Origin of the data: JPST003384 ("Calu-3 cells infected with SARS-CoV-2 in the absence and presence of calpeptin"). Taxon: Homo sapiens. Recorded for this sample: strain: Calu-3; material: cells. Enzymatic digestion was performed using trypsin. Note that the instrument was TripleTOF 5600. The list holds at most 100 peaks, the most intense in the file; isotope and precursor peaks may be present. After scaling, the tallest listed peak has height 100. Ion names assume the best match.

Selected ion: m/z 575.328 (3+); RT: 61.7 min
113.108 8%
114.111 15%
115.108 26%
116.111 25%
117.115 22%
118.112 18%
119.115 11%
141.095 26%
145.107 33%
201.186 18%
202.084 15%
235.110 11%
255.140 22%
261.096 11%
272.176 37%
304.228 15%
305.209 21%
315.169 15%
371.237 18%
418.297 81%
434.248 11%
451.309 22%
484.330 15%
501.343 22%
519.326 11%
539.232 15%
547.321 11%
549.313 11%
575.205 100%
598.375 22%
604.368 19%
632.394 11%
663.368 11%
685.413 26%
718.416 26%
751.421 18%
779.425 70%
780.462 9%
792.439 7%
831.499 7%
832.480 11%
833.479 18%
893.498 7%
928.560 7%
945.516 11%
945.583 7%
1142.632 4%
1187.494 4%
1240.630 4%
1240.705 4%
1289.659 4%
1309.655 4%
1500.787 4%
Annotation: 272.176 (y2 +PR), 371.237 (y3 +V), 484.330 (y4 +I), 598.375 (y5 +N), 685.413 (y6 +S), 832.480 (y7 +F), 418.297 (b1 +(+304.21)-I), 779.425 (b4 +TME), 1240.630 (b8), 255.140 (y2-NH3), 1289.659 (y11-NH3), 501.343 (b2-H2O), 632.394 (b3-H2O), 202.084 (int. SN), 235.110 (int. FS), 261.096 (int. ME), 315.169 (int. SNI), 113.108 (reporter ion), 114.111 (reporter ion), 115.108 (reporter ion), 116.111 (reporter ion), 117.115 (reporter ion), 118.112 (reporter ion), 119.115 (reporter ion)
Ranked matches: {"(+304.21)-ITMELFSNIVPR": "almost certain"}
Matched intensity: 53%
Protein match: E3 SUMO-protein ligase RanBP2 (RANBP2, P49792)
Residues: 3080-3091
Taxon: Homo sapiens
Order not shown by the fragments: T2-E4, P11-R12